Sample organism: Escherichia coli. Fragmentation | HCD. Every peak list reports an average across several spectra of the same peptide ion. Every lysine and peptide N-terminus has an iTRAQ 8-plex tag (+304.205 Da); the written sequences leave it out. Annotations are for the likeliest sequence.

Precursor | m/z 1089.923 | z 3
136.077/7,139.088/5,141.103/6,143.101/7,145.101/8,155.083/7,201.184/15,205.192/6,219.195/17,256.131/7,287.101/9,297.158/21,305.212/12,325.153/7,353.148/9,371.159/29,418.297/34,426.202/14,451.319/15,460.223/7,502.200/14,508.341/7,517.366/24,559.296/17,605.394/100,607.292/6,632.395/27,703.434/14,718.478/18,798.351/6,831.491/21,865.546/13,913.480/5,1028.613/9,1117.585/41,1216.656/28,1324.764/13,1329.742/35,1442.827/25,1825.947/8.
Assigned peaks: immonium Y at 136.077 | internal PG at 155.083 | internal PGT at 256.131 | internal GND at 287.101 | internal PAQ at 297.158 | whole tag at 305.212 | internal PGTD at 371.159 | b1 at 418.297 | y1 at 451.319 | internal PAQY at 460.223 | internal PGTDM at 502.200 | y2 at 508.341 | b2 at 517.366 | y3 at 605.394 | internal PAQYF at 607.292 | b3 at 632.395 | b4 at 703.434 | y4 at 718.478 | b5 at 831.491 | y5 at 865.546 | y14++ at 913.480 | y6 at 1028.613 | b8 at 1117.585 | b9 at 1216.656 | y9 at 1324.764 | b10 at 1329.742 | b11 at 1442.827 | y14 at 1825.947
Possible identities:
  IVDAQGNDVLIPGTDMPAQYFLPGK: 99%
Elemental formula: C134[13C]14H235N35[15N]2O43S
Calculated mass: 3266.7471 Da
Explained intensity: 83%
From protein: DNA-directed RNA polymerase subunit beta' (rpoC, P0A8T7)
Location: 1080-1104
Residues whose order the peaks leave open: G6-D8, P12-M16, P17-Q19